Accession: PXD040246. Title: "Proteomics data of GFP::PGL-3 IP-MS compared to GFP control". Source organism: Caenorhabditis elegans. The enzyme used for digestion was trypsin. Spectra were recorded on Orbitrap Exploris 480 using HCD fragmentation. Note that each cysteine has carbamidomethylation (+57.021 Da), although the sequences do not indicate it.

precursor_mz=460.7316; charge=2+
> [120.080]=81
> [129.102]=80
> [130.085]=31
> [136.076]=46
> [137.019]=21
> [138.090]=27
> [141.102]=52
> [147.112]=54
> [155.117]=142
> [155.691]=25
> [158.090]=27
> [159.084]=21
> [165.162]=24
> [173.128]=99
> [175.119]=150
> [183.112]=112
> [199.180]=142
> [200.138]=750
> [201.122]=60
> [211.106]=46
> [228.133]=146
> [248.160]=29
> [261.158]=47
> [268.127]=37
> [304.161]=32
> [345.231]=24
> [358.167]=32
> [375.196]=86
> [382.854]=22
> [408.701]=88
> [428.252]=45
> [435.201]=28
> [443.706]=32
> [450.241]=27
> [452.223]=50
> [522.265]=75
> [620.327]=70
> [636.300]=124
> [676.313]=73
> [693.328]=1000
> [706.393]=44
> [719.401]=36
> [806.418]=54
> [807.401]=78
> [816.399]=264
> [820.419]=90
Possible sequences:
* NLGNFAER	99%
Molecular formula: C39H61N13O13
Precursor error: -2.7 ppm
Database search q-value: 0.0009
Protein match: Pre-RNA processing 21 (prp-21, G5ECL3)
Taxon: Caenorhabditis elegans
Measured neutral mass: 919.449 Da
Peaks accounted for:
m/z 120.08: imm(F)
m/z 158.09: y1-NH3
m/z 175.12: y1
m/z 200.14: a2
m/z 211.11: b2-NH3
m/z 228.13: b2
m/z 268.13: b3-NH3
m/z 304.16: y2
m/z 358.17: y3-NH3
m/z 375.20: y3
m/z 452.22: parent-NH3(2+)
m/z 522.27: y4
m/z 636.30: y5
m/z 676.31: y6-NH3
m/z 693.33: y6
m/z 806.42: y7